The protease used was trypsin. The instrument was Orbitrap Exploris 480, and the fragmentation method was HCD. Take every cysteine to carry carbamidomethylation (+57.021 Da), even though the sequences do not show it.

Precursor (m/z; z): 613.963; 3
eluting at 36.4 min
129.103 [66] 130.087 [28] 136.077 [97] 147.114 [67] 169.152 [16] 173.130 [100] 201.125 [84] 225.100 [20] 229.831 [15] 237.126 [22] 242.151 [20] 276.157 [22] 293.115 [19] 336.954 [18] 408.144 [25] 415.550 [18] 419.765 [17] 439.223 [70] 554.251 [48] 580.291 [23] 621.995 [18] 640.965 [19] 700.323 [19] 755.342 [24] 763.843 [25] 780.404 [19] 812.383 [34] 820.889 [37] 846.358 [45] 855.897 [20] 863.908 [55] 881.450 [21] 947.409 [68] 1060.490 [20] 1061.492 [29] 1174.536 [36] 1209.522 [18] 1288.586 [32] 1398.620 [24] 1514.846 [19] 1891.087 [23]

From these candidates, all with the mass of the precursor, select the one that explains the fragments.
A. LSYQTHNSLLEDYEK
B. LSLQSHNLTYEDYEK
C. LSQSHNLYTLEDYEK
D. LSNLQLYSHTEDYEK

B
Series b and y, matched ions: 6 for A, 13 for B, 8 for C and 6 for D.

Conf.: 99%
Annotated peaks:
a2 173.130
immonium Y 136.077
b2 201.125
y3 439.223
y7 947.409
y1 147.114
y1-H2O 129.103
y14²⁺ 863.908
y4 554.251
y6 846.358
y9 1174.536
y1-NH3 130.087
int YED 408.144
y12²⁺ 763.843
y12-NH3²⁺ 755.342
y11 1398.620
y2 276.157
int SH 225.100
int LQ 242.151
y8 1060.490
int YE 293.115
b7 780.404